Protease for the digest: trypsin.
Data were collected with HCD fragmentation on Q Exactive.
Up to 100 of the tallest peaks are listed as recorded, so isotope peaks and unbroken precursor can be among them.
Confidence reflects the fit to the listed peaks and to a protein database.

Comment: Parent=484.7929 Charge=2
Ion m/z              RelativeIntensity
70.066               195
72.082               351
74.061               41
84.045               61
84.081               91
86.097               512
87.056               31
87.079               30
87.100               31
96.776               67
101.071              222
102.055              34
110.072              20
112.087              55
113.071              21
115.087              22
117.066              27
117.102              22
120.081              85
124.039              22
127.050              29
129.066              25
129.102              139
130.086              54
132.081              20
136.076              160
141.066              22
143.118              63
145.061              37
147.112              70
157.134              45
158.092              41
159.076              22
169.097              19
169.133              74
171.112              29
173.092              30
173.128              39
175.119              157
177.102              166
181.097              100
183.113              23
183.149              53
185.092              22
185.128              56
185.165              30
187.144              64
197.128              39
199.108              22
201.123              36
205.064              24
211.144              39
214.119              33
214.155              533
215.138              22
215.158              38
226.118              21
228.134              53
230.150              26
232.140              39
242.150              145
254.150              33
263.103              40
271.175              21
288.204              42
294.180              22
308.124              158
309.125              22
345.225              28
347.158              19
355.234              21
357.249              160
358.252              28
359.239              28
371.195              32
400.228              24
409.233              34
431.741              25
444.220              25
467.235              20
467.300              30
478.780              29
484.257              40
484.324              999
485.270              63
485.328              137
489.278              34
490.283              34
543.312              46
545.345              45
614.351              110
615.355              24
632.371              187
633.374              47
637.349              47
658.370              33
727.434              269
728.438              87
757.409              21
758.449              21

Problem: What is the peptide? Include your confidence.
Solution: (+57.02)-AILAGEPIK (good)

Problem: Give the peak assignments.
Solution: imm. P 70.07 | imm. E-H2O 84.05 | imm. K-NH3 84.08 | imm. L/I 86.10 | imm. L/I M+1 87.10 | a1 101.07 | imm. E 102.06 | b1 129.07 | y1-H2O 129.10 | y1-NH3 130.09 | y1 147.11 | a2 214.16 | a2 M+1 215.16 | b2 242.15 | b3 355.23 | y3 357.25 | y3 M+1 358.25 | LAGE internal 371.20 | y5 543.31 | y6 614.35 | y6 M+1 615.36 | y7 727.43 | y7 M+1 728.44